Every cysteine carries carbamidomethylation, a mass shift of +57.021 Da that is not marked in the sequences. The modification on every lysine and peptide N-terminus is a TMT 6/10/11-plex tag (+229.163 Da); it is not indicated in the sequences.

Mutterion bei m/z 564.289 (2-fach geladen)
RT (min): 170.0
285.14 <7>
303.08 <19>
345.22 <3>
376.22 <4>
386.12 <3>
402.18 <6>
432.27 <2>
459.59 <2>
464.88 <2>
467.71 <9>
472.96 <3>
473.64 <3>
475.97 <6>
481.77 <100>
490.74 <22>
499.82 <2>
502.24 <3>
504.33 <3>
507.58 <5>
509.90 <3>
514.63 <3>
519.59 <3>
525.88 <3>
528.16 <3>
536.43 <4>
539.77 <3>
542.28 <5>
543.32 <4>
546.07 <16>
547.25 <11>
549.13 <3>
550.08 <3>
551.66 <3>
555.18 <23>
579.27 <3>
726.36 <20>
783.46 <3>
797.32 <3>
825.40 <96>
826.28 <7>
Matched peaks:
- y2-H2O, 285.14
- y2, 303.08
- b1, 345.22
- y3, 402.18
- b6^2, 481.77
- precursor-H2O^2, 555.18
- b3, 579.27
- b4, 726.36
- b5, 825.40
- b5 iso1, 826.28
Rank 1: DYAFVHF (confidence 0.98)
Mods: only the fixed ones
Chemical formula: C53[13C]4H75N10[15N]O13
Calculated monoisotopic mass: 1126.5650 Da
Intensity explained: 67%
Cleavage: one end was not made by the enzyme
Residues whose order the peaks leave open: Y2-A3

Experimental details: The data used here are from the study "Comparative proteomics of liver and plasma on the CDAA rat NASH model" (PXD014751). The sample is from Rattus norvegicus. Conditions of this sample: strain: Han Wistar (RjHan:WI); time: 12 weeks on diet; diet: CDAA and CSAA animals mixed in one TMT plex. Digest: trypsin. Instrument: Orbitrap Fusion Lumos (fragmentation by CID). Fragment tolerance: 0.5 m/z.